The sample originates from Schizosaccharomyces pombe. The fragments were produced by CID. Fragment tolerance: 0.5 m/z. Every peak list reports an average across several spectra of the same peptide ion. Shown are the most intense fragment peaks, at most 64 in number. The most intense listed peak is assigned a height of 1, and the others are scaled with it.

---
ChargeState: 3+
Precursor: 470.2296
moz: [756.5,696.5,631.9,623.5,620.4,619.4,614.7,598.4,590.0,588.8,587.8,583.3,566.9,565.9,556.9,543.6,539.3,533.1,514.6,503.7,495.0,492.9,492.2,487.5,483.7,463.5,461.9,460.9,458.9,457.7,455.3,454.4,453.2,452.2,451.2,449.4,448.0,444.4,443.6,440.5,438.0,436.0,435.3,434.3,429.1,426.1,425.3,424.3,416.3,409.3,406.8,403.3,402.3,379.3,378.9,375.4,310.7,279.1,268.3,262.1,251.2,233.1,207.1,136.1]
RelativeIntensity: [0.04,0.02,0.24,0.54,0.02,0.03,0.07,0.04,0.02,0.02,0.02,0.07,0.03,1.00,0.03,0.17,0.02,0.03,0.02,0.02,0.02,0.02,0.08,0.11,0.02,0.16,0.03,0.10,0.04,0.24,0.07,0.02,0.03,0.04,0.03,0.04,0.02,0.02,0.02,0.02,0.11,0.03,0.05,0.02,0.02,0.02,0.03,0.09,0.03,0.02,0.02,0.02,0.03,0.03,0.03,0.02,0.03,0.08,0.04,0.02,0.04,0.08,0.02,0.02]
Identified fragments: 619.4 -> y5, 756.5 -> y6 +H, 378.9 -> y6²⁺, 435.3 -> y7²⁺ +I, 492.2 -> y8²⁺ +N, 565.9 -> y9²⁺ +F, 623.5 -> y10²⁺ +D, 279.1 -> b2 +YD, 631.9 -> b10²⁺, 251.2 -> a2, 620.4 -> y5 isotope
Putative IDs:
  YDFNIHEETIK, confident, 99%
Modified residues: none; Chemical formula: C64H93N15O21; Theoretical neutral mass: 1407.6670 Da; Share of listed intensity explained: 48%; Bond coverage: 7 of 10; Source protein: tRNA nucleotidyltransferase cca1 (cca1, Q9UTQ0); Location: 203-213; Residues the ladder does not order: E7-I10